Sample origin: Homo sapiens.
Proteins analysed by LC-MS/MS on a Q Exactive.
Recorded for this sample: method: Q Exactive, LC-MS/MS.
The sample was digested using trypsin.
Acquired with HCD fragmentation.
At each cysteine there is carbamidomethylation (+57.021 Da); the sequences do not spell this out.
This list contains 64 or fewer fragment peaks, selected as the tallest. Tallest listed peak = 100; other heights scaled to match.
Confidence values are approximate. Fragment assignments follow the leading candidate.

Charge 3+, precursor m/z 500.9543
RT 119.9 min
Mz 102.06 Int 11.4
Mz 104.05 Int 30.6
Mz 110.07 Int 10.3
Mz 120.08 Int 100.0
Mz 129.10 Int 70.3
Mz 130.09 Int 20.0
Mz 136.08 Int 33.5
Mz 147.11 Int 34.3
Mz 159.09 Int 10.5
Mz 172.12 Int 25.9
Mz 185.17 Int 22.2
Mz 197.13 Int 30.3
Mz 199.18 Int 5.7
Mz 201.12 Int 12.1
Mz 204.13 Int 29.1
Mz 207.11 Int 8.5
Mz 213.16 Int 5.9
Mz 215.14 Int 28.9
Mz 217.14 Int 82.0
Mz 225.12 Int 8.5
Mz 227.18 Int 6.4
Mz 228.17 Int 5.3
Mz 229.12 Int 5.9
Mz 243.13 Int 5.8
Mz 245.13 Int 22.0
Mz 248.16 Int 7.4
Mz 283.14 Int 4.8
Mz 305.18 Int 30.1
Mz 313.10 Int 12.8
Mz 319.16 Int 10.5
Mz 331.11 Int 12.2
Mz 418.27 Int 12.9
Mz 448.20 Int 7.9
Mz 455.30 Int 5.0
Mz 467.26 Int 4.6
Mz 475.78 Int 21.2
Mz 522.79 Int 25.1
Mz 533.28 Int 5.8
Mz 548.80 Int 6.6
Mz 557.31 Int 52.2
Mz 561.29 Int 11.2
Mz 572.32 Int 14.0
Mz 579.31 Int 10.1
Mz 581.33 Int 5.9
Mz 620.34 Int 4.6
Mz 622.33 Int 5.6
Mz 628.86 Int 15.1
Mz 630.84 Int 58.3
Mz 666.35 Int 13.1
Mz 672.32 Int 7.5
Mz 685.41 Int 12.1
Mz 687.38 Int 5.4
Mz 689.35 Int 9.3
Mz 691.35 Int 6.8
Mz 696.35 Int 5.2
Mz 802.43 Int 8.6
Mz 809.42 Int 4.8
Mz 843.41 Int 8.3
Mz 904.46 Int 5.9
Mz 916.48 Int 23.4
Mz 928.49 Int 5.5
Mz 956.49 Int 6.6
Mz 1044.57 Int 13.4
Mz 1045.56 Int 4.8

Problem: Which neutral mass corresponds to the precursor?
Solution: In daltons, 1499.841, from (m/z − 1.00728) × 3.

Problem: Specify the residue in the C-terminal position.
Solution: The residue is lysine (K).

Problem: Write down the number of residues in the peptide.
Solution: Peptide length = 13 residues.

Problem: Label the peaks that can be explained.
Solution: y1 (147.11) | y2 (204.13) | y3 (319.16) | y4 (448.20) | y5 (561.29) | y6 (689.35) | y7 (802.43) | y8 (916.48) | y9 (1044.57) | y9^2+ (522.79) | y10^2+ (572.32) | y11^2+ (628.86) | y12^2+ (685.41) | b2 (245.13) | y1-H2O (129.10) | y1-NH3 (130.09) | y6-NH3 (672.32) | a2 (217.14) | LVKN internal (455.30) | imm. E (102.06) | imm. M (104.05)

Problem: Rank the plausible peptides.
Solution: MLLVKNIQLEDGK
ID confidence: firm, 99%

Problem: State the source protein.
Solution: Cytosolic 10-formyltetrahydrofolate dehydrogenase (ALDH1L1, O75891), residues 286 to 298.

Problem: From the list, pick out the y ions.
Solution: y1, y2, y3, y4, y5, y6, y7, y8, y9, y10, y11 and y12.

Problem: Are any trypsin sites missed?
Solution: 1 skipped, after K5.

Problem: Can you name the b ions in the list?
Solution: b2.